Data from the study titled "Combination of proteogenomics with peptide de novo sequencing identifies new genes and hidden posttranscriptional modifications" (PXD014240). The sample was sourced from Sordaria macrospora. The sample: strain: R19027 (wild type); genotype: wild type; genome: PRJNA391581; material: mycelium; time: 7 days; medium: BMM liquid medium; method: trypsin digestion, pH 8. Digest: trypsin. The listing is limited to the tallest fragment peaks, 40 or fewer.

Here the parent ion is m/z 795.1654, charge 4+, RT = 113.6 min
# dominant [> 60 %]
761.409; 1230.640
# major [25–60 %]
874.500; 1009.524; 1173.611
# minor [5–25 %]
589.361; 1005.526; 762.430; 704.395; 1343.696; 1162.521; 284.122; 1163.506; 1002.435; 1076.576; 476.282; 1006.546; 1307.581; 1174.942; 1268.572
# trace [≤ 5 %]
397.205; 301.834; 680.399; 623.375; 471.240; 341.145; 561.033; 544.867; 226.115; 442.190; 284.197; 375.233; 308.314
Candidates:
  LVAGGEM(ox)GTSTFTGPGELLLGPAMLGDITSLR, probability 0.90
Modifications: oxidation on M7
Formula: C138H229N35O46S2
Error: +7.2 ppm
Source protein: Altered inheritance of mitochondria protein 24, mitochondrial (SMACR_08357, A0A8S8ZPK5)
Protein positions: 294-325
Species: Sordaria macrospora
Labelled peaks: 284.122 -> PGE internal, 284.197 -> b(3)+, 341.145 -> GPGE internal, 375.233 -> y(3)+, 397.205 -> PGEL internal, 476.282 -> y(4)+, 589.361 -> y(5)+, 623.375 -> PGELLL internal, 704.395 -> y(6)+, 761.409 -> y(7)+, 874.500 -> y(8)+, 1002.435 -> b(11)-H2O+, 1005.526 -> y(9)+, 1076.576 -> y(10)+, 1173.611 -> y(11)+, 1230.640 -> y(12)+, 1268.572 -> b(13)+, 1307.581 -> b(14)-H2O+